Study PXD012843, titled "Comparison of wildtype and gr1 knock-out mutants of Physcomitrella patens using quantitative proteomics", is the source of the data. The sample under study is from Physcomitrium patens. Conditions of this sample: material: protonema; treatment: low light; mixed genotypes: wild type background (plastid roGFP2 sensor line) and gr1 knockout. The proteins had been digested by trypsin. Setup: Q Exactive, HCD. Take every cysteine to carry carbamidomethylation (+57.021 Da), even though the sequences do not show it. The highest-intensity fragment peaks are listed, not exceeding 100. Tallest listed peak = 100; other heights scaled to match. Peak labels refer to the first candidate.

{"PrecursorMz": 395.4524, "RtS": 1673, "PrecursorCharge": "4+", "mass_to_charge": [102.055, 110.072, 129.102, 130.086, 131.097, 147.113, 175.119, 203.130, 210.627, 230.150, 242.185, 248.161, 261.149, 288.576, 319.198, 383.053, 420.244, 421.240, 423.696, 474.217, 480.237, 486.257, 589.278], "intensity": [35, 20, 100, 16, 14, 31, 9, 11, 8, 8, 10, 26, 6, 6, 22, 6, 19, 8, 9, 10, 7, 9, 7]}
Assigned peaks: y1 = 147.113 | y2 = 248.161 | y3 = 319.198 | y4 = 420.244 | y4^2 = 210.627 | b2 = 242.185 | b4 = 486.257 | b8^2 = 480.237 | y1-18 = 129.102 | y1-17 = 130.086 | y2-18 = 230.150 | y8-18^2 = 423.696 | internal KEDT = 474.217 | immonium E = 102.055
Putative peptide: LKEDTKEDAETATK (99%)
Mods: none; Monoisotopic mass: 1577.7784 Da; Precursor error: +1.3 ppm; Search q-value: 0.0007; Source protein: Uncharacterized protein (LOC112293625, A9SIC8); Position in protein: 162-175; Protein's organism: Physcomitrium patens; Measured neutral mass: 1577.780 Da; Residues whose order the peaks leave open: L1-K2, E3-D4, T5-D8, A9-E10